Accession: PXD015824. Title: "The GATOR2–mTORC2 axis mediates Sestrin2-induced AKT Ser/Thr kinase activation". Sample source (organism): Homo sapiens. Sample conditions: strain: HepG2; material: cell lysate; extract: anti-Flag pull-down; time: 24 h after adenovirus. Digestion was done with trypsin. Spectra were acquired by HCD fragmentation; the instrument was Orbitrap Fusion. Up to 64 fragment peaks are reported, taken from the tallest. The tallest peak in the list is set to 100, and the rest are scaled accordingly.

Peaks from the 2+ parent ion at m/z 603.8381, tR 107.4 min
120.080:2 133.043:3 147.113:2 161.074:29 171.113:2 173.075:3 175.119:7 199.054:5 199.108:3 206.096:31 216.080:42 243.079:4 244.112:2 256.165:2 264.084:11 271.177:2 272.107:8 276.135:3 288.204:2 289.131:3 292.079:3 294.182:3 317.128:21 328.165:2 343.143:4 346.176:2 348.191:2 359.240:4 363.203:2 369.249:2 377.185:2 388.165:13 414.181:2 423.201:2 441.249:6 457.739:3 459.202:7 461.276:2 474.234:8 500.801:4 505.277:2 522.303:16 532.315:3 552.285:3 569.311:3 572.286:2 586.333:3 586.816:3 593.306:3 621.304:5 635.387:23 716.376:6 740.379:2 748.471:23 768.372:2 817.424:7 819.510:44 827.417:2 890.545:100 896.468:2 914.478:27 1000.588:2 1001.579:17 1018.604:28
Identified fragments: 175.119 y1+; 288.204 y2+; 359.240 y3+; 522.303 y4+; 635.387 y5+; 748.471 y6+; 819.510 y7+; 890.545 y8+; 1018.604 y9+; 317.128 b2+; 388.165 b3+; 459.202 b4+; 572.286 b5+; 271.177 y2-NH3+; 505.277 y4-NH3+; 1001.579 y9-NH3+; 161.074 a1+; 289.131 a2+; 256.165 internal AAL; 348.191 internal LYA; 369.249 internal AALL; 461.276 internal ALLY
Proposed sequence: (+57.02)-MQAALLYALR
ID confidence: 90%
Modified residues: carbamidomethylation on the N-terminus
Molecular formula: C54H91N15O14S
Matched intensity: 60%
Backbone bonds with an ion: 9 of 9
Organism: Homo sapiens
Observed mass: 1205.662 Da